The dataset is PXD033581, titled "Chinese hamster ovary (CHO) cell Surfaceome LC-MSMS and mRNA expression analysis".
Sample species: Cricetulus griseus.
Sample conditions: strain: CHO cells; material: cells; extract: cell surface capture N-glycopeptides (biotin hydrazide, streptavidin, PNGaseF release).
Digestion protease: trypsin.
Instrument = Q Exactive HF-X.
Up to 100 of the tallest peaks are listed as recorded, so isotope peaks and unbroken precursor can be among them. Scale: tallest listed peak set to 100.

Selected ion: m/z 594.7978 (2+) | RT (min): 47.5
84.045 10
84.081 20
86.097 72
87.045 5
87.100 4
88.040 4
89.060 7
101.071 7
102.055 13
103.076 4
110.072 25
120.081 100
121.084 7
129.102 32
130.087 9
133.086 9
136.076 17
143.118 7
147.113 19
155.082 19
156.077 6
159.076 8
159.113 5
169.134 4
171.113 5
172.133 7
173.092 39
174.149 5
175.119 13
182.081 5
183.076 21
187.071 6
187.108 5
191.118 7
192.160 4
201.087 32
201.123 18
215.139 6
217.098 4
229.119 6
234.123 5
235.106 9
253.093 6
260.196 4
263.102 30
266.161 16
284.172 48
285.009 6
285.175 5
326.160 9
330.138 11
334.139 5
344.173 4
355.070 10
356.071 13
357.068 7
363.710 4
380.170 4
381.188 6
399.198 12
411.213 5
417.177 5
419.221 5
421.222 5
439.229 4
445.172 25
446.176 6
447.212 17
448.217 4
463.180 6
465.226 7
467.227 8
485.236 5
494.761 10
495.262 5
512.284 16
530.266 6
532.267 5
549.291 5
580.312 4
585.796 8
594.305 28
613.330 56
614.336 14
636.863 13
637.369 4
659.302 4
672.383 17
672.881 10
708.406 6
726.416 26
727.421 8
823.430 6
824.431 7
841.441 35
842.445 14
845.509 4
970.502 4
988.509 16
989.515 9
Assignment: EAFN(+0.98)ITLDHK
Estimated confidence: 0.99
PTMs: deamidation on N4
Calculated monoisotopic mass: 1187.5823 Da
Mass error: -1.0 ppm
Explained intensity: 69%
Bonds covered: 8 of 9
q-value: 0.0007
Measured neutral mass: 1187.581 Da
Residues whose order the peaks leave open: E1-A2
Peak annotations: imm. E-H2O (84.045) | imm. K-NH3 (84.081) | imm. L/I (86.097) | imm. L/I isotope (87.100) | imm. D (88.040) | a1 (102.055) | imm. H (110.072) | imm. F (120.081) | imm. F isotope (121.084) | y1-H2O (129.102) | y1-NH3 (130.087) | y1 (147.113) | a2 (173.092) | b2-H2O (183.076) | b2 (201.087) | internal-N(+0.98)I-CO (201.123) | internal-IT (215.139) | internal-N(+0.98)I (229.119) | internal-FN(+0.98)-CO (235.106) | internal-DH (253.093) | internal-FN(+0.98) (263.102) | y2-H2O (266.161) | y2 (284.172) | y2 isotope (285.175) | internal-AFN(+0.98) (334.139) | y6^2+ (363.710) | y3-H2O (381.188) | y3 (399.198) | y7^2+ (421.222) | b4-H2O (445.172) | b4-H2O isotope (446.176) | b4 (463.180) | internal-TLDH (467.227) | y8^2+ (494.761) | y8^2+ isotope (495.262) | y4 (512.284) | prec-H2O^2+ (585.796) | y5 (613.330) | y5 isotope (614.336) | b6-H2O (659.302) | y6-H2O (708.406) | y6 (726.416) | y6 isotope (727.421) | y7-H2O (823.430) | y7 (841.441) | y7 isotope (842.445) | y8-H2O (970.502) | y8 (988.509) | y8 isotope (989.515)